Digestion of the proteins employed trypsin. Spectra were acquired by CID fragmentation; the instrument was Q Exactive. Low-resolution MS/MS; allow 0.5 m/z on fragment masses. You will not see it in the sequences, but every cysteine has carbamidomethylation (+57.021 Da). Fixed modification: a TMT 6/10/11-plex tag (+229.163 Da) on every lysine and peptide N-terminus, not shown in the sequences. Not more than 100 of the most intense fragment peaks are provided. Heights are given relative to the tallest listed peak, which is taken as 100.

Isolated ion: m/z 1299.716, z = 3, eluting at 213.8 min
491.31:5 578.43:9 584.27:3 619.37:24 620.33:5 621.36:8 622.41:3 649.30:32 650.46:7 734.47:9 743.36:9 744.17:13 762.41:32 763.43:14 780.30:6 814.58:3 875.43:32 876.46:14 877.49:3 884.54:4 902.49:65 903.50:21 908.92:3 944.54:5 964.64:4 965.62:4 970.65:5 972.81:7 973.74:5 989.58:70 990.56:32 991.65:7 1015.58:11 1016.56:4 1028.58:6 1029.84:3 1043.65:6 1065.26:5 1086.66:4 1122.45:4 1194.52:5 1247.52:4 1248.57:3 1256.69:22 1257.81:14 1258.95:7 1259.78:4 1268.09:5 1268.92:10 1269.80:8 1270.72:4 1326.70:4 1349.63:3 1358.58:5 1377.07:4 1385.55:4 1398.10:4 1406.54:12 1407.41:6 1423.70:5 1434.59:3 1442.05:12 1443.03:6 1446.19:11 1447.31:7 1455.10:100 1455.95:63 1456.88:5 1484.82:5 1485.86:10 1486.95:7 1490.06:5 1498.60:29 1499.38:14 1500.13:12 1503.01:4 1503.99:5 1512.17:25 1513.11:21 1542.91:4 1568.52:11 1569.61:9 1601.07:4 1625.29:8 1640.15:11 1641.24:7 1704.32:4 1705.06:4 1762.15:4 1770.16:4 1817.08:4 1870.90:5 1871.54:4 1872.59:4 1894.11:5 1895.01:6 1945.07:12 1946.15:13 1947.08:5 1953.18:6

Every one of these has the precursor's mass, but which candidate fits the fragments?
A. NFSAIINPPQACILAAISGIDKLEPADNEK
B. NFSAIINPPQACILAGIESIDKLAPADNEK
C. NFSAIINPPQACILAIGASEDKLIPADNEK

C, which is NFSAIINPPQACILAIGASEDKLIPADNEK. Counting the matched b and y ions gives 23 for A, 25 for B and 34 for C.

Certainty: 99%
Ion assignments: [(491.31, "b2"), (578.43, "b3"), (619.37, "y3"), (620.33, "y3 13C"), (621.36, "a4"), (649.30, "b4"), (650.46, "b4 13C"), (734.47, "y4 or a5"), (743.36, "y9++"), (762.41, "b5"), (763.43, "b5 13C"), (875.43, "b6"), (876.46, "b6 13C"), (884.54, "y6-H2O"), (902.49, "y6"), (903.50, "y6 13C"), (944.54, "y13++"), (989.58, "b7"), (990.56, "b7 13C"), (1015.58, "y7"), (1016.56, "y7 13C"), (1065.26, "y16++"), (1086.66, "b8"), (1406.54, "y22++"), (1442.05, "b23++"), (1455.10, "y23++"), (1485.86, "y9"), (1486.95, "y9 13C"), (1498.60, "b24++"), (1512.17, "y24++"), (1542.91, "b12"), (1568.52, "y25++"), (1601.07, "y10"), (1625.29, "y26++"), (1640.15, "b27++"), (1817.08, "y12"), (1945.07, "y14"), (1946.15, "y14 13C"), (1953.18, "b16")]